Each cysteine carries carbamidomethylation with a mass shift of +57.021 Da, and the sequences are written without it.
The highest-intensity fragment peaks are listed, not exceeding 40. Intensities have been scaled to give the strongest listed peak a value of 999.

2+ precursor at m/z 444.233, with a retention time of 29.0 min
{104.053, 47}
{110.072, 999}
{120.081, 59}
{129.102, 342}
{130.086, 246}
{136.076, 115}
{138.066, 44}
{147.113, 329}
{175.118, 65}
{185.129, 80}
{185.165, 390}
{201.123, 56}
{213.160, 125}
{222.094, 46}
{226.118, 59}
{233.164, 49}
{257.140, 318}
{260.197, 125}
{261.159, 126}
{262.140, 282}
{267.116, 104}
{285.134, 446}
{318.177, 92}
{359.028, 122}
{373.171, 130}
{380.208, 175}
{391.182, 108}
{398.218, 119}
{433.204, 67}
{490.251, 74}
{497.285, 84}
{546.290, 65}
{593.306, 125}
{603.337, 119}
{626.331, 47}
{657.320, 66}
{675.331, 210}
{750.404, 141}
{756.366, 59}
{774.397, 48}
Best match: HFLVEDK [99%]
PTMs: none; Bond coverage: 6 of 6; Source protein: Protein transport protein Sec24C (SEC24C, P53992); Residues: 1064-1070; Organism: Homo sapiens; Stretches of unproven order: none
Peak annotations: 110.072 (imm(H)), 285.134 (b2), 185.165 (int LV-CO), 129.102 (y1-H2O), 147.113 (y1), 257.140 (a2), 262.140 (y2), 130.086 (y1-NH3), 380.208 (b3-H2O), 750.404 (y6), 373.171 (y3-H2O), 261.159 (int FL), 213.160 (int LV), 603.337 (y5), 398.218 (b3), 391.182 (y3), 497.285 (b4), 490.251 (y4), 120.081 (imm(F)), 233.164 (int FL-CO), 626.331 (b5)

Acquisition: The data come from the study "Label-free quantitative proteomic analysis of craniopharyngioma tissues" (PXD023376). The sample is from Homo sapiens. Sample conditions: material: tumor tissue; clinical group: papillary craniopharyngioma. Digest: trypsin. Tandem mass spectra were obtained on Q Exactive Plus by means of HCD fragmentation.